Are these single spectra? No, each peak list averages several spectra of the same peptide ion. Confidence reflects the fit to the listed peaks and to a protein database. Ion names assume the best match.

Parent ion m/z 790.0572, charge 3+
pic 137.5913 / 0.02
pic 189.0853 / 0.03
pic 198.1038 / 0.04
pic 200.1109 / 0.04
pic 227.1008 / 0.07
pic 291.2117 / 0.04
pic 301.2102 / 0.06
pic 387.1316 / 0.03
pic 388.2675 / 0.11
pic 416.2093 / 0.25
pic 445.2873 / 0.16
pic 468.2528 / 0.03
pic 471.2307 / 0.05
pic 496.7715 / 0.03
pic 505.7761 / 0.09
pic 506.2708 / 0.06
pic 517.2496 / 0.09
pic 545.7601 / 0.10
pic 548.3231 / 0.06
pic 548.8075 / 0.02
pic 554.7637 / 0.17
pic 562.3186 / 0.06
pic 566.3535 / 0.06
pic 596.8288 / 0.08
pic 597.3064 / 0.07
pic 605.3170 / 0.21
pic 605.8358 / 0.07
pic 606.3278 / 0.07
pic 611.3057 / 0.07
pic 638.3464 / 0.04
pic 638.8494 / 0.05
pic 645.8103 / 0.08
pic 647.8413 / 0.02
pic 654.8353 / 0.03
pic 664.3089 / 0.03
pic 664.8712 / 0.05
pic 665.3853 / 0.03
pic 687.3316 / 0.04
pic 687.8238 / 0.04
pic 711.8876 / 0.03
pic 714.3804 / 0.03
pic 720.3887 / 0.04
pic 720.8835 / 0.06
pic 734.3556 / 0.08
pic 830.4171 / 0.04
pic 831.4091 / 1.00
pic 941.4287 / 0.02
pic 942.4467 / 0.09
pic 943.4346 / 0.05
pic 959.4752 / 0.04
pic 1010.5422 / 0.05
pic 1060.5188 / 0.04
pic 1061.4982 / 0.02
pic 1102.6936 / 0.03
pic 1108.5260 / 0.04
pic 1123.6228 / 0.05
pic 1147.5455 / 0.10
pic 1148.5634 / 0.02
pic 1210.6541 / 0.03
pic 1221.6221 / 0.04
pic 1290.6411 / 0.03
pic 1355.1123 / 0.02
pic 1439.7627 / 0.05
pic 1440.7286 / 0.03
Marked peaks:
m/z 189.0853: ST internal
m/z 227.1008: PE internal
m/z 291.2117: y1
m/z 301.2102: b1
m/z 387.1316: PEC(cam) internal
m/z 388.2675: y2
m/z 416.2093: y6++
m/z 445.2873: y3
m/z 471.2307: y7-H2O++
m/z 505.7761: b9-H3PO4++
m/z 506.2708: b9-H3PO4++ 13C
m/z 517.2496: b8-H2O++
m/z 545.7601: b9-H2O++
m/z 554.7637: b9++
m/z 562.3186: b10-H3PO4++
m/z 566.3535: b4-H3PO4
m/z 605.3170: y4
m/z 605.8358: b11-H3PO4++
m/z 606.3278: b11-H3PO4++ 13C
m/z 611.3057: b10++
m/z 645.8103: b11-H2O++
m/z 654.8353: b11++
m/z 720.3887: b13-H3PO4++
m/z 720.8835: b13-H3PO4++ 13C
m/z 734.3556: y5
m/z 831.4091: y6
m/z 942.4467: y7-NH3
m/z 943.4346: y7-NH3 13C
m/z 959.4752: y7
m/z 1010.5422: b9-H3PO4
m/z 1060.5188: y8
m/z 1108.5260: b9
m/z 1123.6228: b10-H3PO4
m/z 1147.5455: y9
m/z 1148.5634: y9 13C
m/z 1210.6541: b11-H3PO4
m/z 1221.6221: b10
m/z 1290.6411: b11-H2O
m/z 1439.7627: b13-H3PO4
Sequence: (itraq4)-RPS(ph)VTQGTGLSTQPEC(cam)GPK(itraq4) [fair, 80%] / (itraq4)-RPSVTQGT(ph)GLSTQPEC(cam)GPK(itraq4) [speculative, 10%] / (itraq4)-RPSVT(ph)QGTGLSTQPEC(cam)GPK(itraq4) [speculative, 5%]
The doubt is over which residue is modified.
From protein: Non-lysosomal glucosylceramidase (Gba2, Q69ZF3); Location: 891-909; Protein's organism: Mus musculus

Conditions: Sample source (organism): Mus musculus. Fragmentation by HCD.